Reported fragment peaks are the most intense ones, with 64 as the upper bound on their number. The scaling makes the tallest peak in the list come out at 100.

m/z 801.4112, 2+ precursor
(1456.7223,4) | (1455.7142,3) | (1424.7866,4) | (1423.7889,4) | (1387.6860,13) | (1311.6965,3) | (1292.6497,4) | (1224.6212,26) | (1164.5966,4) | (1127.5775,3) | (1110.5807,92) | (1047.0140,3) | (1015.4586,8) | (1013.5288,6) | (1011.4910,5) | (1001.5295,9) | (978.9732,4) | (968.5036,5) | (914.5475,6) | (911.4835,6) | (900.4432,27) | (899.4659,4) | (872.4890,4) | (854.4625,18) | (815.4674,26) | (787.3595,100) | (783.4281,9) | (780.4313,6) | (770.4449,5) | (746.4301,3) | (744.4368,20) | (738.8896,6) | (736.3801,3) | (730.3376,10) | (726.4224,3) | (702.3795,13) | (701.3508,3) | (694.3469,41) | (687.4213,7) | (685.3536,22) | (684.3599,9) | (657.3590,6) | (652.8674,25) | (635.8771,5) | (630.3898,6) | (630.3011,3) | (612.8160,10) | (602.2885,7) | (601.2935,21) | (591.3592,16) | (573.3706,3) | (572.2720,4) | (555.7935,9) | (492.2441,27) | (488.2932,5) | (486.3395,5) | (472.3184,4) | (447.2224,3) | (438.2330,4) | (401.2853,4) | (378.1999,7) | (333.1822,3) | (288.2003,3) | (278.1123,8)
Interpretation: TLYNPIIGQ[Deamidated]YQYK
Match confidence: 99%
PTMs: deamidation on Q9 | Elemental formula: C76H112N16O22 | Bond coverage: 11 of 12 | Precursor neutral mass: 1600.808 Da | Order not shown by the fragments: T1-L2
Labelled peaks: y6 787.36, y9 1110.58, y11^2+ 694.35, b4 492.24, y7 900.44, b7 815.47, y10 1224.62, b6-NH3 685.35, y4 601.29, y11 1387.69, b6 702.38, y10^2+ 612.82, y5 730.34, y9^2+ 555.79, b9 1001.53, internal YN 278.11, b3 378.20, y8 1013.53, b11 1292.65, y3 438.23, b5-NH3 572.27, b10 1164.60, b8 872.49, b12 isotope 1456.72, b12 1455.71

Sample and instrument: Enzymatic digestion was performed using trypsin. Setup: LTQ Orbitrap Velos, CID.